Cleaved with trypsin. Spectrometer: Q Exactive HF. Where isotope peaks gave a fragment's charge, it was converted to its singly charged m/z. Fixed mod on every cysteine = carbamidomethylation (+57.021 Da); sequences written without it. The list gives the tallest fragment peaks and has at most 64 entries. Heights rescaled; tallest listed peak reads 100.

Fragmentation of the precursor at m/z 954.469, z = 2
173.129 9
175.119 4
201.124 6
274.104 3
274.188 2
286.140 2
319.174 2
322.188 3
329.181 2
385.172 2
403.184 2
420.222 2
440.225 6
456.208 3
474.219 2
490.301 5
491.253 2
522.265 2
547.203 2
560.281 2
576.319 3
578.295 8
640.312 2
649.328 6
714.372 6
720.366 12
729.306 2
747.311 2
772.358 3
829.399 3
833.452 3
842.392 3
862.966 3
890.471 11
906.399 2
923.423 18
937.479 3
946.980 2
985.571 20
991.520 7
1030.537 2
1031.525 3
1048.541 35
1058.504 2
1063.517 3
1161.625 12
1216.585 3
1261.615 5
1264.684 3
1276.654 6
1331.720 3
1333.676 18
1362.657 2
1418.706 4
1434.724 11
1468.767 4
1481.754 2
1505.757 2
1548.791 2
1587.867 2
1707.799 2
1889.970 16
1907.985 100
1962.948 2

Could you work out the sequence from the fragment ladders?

Precursor neutral mass is 1906.923 Da (m/z 954.469, charge state 2+).

Here is the y series, read from the C-terminus and starting from water plus a proton (19.018):
y1 175.119: +156.101 = R
y3 319.174: +144.055 = perhaps G + S (order unknown)
y4 420.222: +101.048 = T
y6 578.295: +158.073 = perhaps A + S, or G + T (order unknown)
y7 649.328: +71.033 = A
y8 720.366: +71.038 = A
y9 833.452: +113.086 = L/I
y10 890.471: +57.019 = G
y11 991.520: +101.049 = T
y12 1048.541: +57.021 = G
y13 1161.625: +113.084 = L/I
y14 1276.654: +115.029 = D
y15 1333.676: +57.022 = G
y16 1434.724: +101.048 = T
y17 1505.757: +71.033 = A
From the last y ion to the whole peptide (MH+): 402.17 = an open gap

b ions: N-terminus first, starting mass one proton (1.007):
b2 201.124: +200.117 = perhaps L/I + S, or T + V (order unknown)
b4 403.184: +202.060 = perhaps A + M, or D + S (order unknown)
b5 474.219: +71.035 = A
b? 747.311: +273.092 = perhaps S + W (order unknown)

These singly charged ions give only part of the sequence: [200.117 Da][202.060 Da]ATGDLGTGLAA[158.073 Da]T[144.055 Da]R. Leu and Ile weigh the same, so both are written L.

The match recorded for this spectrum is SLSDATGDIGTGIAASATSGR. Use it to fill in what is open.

200.117: SL, 200.116 by calculation
202.060: SD, 202.059 by calculation
158.073: SA, 158.069 by calculation
144.055: SG, 144.053 by calculation
Total: 1906.923 Da calculated, 1906.923 Da from the precursor.

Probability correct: 99%
Peak identities:
175.119,y1
319.174,y3
420.222,y4
578.295,y6
649.328,y7
720.366,y8
833.452,y9
890.471,y10
991.520,y11
1048.541,y12
1161.625,y13
1276.654,y14
1333.676,y15
1434.724,y16
1505.757,y17
201.124,b2
403.184,b4
474.219,b5
747.311,b8
560.281,y6-H2O
1030.537,y12-H2O
385.172,b4-H2O
456.208,b5-H2O
729.306,b8-H2O
842.392,b9-H2O
173.129,a2
274.104,int SDA
286.140,int GDI
329.181,int IGTG